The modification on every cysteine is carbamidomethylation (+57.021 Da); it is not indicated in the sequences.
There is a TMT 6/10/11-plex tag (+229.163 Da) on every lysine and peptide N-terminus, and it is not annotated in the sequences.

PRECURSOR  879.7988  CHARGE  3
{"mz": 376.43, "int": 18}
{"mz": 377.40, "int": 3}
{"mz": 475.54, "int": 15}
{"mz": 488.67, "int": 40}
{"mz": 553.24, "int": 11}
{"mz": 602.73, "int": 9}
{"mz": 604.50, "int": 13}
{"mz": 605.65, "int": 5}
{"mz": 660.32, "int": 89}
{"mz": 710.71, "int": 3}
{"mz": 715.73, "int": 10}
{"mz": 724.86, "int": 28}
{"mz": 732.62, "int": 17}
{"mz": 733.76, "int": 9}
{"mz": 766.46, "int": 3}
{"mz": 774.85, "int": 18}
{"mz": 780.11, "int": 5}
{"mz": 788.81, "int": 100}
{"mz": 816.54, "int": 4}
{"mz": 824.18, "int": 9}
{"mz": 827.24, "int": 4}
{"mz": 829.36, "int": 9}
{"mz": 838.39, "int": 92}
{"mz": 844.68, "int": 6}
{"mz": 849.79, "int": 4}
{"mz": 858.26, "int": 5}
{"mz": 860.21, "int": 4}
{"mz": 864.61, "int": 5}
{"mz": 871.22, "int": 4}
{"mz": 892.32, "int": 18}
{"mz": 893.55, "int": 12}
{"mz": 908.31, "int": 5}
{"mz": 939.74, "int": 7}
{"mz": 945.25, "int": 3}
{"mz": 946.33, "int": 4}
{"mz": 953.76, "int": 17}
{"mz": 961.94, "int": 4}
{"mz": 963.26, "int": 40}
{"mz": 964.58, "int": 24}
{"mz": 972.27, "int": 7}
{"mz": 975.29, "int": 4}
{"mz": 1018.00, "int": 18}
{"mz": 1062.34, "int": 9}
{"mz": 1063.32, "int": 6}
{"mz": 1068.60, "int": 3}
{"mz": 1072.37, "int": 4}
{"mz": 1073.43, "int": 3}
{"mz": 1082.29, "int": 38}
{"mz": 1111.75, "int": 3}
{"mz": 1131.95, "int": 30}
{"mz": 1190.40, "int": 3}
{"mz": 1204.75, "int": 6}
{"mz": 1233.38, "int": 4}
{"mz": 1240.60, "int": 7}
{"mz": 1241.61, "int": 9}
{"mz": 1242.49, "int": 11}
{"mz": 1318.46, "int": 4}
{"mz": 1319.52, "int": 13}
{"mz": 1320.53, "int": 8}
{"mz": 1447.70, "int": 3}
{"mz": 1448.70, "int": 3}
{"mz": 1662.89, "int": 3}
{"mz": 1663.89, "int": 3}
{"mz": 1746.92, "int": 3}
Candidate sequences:
#1 WKSDEVDEQVACQEVK, 99%
Modified residues: only the fixed ones
Molecular formula: C106[13C]12H188N25[15N]3O37S
Calculated mass: 2636.3725 Da
Mass error: +0.8 ppm
Cleavages seen: 13 of 15
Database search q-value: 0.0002
From protein: A-kinase anchor protein 12 (AKAP12, Q02952)
Protein positions: 1510-1525
Organism: Homo sapiens
Measured neutral mass: 2636.375 Da
Stretches of unproven order: K2-D4
Peak annotations:
m/z 376.43: y1
m/z 475.54: y2
m/z 604.50: y3
m/z 732.62: y4
m/z 892.32: y5
m/z 963.26: y6
m/z 1062.34: y7
m/z 1319.52: y9
m/z 660.32: y9^2
m/z 1662.89: y12
m/z 1111.75: y15^2
m/z 488.67: b4^2
m/z 553.24: b5^2
m/z 602.73: b6^2
m/z 1447.70: b8
m/z 724.86: b8^2
m/z 788.81: b9^2
m/z 838.39: b10^2
m/z 953.76: b12^2
m/z 1018.00: b13^2
m/z 1082.29: b14^2
m/z 1131.95: b15^2
m/z 864.61: b11-H2O^2
m/z 715.73: b8-H2O^2 or b8-NH3^2
m/z 829.36: b10-H2O^2 or b10-NH3^2
m/z 377.40: y1 iso1
m/z 605.65: y3 iso1
m/z 733.76: y4 iso1
m/z 1063.32: y7 iso1
m/z 1320.53: y9 iso1
m/z 1448.70: b8 iso1
m/z 1663.89: y12 iso1

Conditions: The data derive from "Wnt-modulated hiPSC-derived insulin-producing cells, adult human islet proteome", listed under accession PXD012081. Sample source (organism): Homo sapiens. Sample conditions: run type: fraction series; material: hiPSC-derived pancreatic endocrine cells and adult pancreatic islets (mixed in TMT pool); extract: basic pH reversed-phase peptide fraction. Cleavage enzyme: trypsin. For these measurements the instrument was Orbitrap Fusion and fragmentation was done by CID. MS2 resolution: low (0.5 m/z tolerance).